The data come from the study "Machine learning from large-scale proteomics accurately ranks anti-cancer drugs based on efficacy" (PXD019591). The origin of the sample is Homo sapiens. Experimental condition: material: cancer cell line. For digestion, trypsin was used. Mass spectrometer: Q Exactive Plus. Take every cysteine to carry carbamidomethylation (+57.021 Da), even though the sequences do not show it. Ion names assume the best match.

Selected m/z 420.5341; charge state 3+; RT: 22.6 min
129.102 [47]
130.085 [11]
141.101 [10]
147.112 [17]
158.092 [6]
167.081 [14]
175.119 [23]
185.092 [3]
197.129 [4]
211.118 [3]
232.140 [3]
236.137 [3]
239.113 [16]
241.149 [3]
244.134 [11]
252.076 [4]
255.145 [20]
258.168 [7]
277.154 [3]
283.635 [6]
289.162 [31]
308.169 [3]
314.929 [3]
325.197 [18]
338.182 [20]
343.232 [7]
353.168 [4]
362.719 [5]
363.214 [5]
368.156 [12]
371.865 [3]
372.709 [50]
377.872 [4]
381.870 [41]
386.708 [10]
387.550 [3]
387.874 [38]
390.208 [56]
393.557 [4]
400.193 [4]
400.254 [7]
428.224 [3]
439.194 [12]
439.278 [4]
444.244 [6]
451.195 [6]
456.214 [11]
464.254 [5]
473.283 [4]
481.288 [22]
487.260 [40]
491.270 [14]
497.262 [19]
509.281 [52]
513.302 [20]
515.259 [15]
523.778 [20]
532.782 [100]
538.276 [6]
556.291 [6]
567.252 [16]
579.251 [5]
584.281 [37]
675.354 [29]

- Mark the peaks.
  [(175.119, "y1"), (232.140, "y2"), (289.162, "y3"), (390.208, "y4"), (487.260, "y5"), (244.134, "y5++"), (325.197, "b3"), (509.281, "b5"), (255.145, "b5++"), (158.092, "y1-NH3"), (497.262, "y10-H3PO4++"), (532.782, "y11-H3PO4++"), (308.169, "b3-NH3"), (491.270, "b5-H2O"), (675.354, "b7-H3PO4"), (338.182, "b7-H3PO4++"), (386.708, "b8-H3PO4++"), (141.101, "a2"), (481.288, "a5"), (387.874, "parent-H3PO4+++"), (167.081, "internal PS-H2O"), (185.092, "internal PS")]

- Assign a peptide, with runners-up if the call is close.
  PARPSPS[+79.9663]PTGGR [very high]

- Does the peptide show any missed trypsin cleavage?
  It has none.

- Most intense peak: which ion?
  The peak at m/z 532.782 comes from y11-H3PO4++, that is, the last 11 residues (ARPSPSPTGGR), charge 2+ after loss of phosphoric acid.